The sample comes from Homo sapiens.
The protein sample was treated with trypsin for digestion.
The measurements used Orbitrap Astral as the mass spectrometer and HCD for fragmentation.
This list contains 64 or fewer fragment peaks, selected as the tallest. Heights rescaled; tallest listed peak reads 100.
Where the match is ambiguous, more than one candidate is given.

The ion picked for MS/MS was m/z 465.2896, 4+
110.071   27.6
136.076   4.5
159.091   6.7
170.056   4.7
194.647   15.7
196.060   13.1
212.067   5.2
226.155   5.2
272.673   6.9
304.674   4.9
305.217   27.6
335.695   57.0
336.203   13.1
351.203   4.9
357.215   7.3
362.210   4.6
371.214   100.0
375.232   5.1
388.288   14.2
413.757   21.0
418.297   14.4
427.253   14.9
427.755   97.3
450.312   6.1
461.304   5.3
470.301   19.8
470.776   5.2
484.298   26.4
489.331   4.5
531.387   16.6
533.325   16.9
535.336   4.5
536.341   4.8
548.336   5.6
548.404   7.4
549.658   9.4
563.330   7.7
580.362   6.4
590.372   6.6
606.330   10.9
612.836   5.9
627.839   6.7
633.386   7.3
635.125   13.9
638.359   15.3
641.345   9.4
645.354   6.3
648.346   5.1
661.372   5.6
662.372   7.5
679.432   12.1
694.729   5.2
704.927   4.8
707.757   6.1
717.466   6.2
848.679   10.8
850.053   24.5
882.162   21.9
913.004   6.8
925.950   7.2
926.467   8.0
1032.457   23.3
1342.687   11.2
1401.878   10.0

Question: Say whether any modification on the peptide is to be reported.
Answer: Yep: a TMTpro tag on the N-terminus, deamidation on N1 and a TMTpro tag on K11.

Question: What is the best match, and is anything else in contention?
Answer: [TMTpro]-N[Deamidated]LHALILVNNK[TMTpro] (high, 95%)

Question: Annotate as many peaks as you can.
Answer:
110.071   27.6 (immonium H)
136.076   4.5 (n/a)
159.091   6.7 (n/a)
170.056   4.7 (n/a)
194.647   15.7 (n/a)
196.060   13.1 (n/a)
212.067   5.2 (n/a)
226.155   5.2 (n/a)
272.673   6.9 (n/a)
304.674   4.9 (n/a)
305.217   27.6 (n/a)
335.695   57.0 (b3 2+)
336.203   13.1 (n/a)
351.203   4.9 (n/a)
357.215   7.3 (n/a)
362.210   4.6 (b4-H2O 2+)
371.214   100.0 (b4 2+)
375.232   5.1 (n/a)
388.288   14.2 (n/a)
413.757   21.0 (n/a)
418.297   14.4 (n/a)
427.253   14.9 (n/a)
427.755   97.3 (b5 2+)
450.312   6.1 (n/a)
461.304   5.3 (n/a)
470.301   19.8 (n/a)
470.776   5.2 (n/a)
484.298   26.4 (b6 2+)
489.331   4.5 (n/a)
531.387   16.6 (n/a)
533.325   16.9 (b2)
535.336   4.5 (n/a)
536.341   4.8 (n/a)
548.336   5.6 (y2-NH3)
548.404   7.4 (n/a)
549.658   9.4 (n/a)
563.330   7.7 (n/a)
580.362   6.4 (n/a)
590.372   6.6 (b8 2+)
606.330   10.9 (n/a)
612.836   5.9 (n/a)
627.839   6.7 (n/a)
633.386   7.3 (n/a)
635.125   13.9 (n/a)
638.359   15.3 (n/a)
641.345   9.4 (n/a)
645.354   6.3 (n/a)
648.346   5.1 (n/a)
661.372   5.6 (n/a)
662.372   7.5 (y3-NH3)
679.432   12.1 (n/a)
694.729   5.2 (n/a)
704.927   4.8 (n/a)
707.757   6.1 (n/a)
717.466   6.2 (n/a)
848.679   10.8 (n/a)
850.053   24.5 (n/a)
882.162   21.9 (n/a)
913.004   6.8 (n/a)
925.950   7.2 (n/a)
926.467   8.0 (n/a)
1032.457   23.3 (n/a)
1342.687   11.2 (n/a)
1401.878   10.0 (n/a)

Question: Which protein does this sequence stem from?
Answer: Decorin (DCN, P07585), residues 106 to 116.

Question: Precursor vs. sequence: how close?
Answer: Error -2.2 ppm vs. calculated m/z 465.2906.

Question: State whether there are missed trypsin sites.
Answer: Missed sites: 0.